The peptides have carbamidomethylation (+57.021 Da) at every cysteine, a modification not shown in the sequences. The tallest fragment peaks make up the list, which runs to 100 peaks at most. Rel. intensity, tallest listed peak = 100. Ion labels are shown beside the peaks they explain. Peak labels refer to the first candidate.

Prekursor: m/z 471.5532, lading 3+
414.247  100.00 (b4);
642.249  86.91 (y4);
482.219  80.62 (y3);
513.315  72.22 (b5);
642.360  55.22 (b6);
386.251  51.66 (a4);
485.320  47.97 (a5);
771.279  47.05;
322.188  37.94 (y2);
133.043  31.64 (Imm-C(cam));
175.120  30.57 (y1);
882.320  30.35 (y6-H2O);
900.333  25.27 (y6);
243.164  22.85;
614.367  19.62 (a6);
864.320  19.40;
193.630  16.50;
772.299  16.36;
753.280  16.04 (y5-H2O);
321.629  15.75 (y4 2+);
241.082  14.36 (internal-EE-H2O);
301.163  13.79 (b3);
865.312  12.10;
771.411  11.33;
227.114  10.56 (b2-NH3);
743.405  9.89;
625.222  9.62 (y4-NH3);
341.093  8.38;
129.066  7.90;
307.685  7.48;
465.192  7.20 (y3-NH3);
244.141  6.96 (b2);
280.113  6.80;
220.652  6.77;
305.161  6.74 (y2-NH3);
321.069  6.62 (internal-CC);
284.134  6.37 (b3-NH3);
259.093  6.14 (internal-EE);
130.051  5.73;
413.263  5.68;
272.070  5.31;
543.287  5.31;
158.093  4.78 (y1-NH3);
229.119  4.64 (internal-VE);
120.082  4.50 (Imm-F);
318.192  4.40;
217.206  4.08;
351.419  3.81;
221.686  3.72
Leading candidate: SRGIVEECCFR
ID confidence: 99%
Modifications: only the fixed ones
Chemical formula: C57H93N19O19S2
Monoisotopic mass: 1411.6337 Da
Precursor mass error: +2.9 ppm
Intensity explained: 78%
Precursor neutral mass: 1411.638 Da
Order not fixed by the main ion series: S1-R2

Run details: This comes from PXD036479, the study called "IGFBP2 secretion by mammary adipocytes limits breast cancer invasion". Biological source: Homo sapiens. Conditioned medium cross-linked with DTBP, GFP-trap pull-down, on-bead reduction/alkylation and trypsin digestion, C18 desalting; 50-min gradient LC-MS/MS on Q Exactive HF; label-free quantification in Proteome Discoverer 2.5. Recorded for this sample: material: conditioned medium; extract: GFP-trap immunoprecipitation after DTBP cross-linking. For digestion, trypsin was used. Setup: Q Exactive HF, HCD.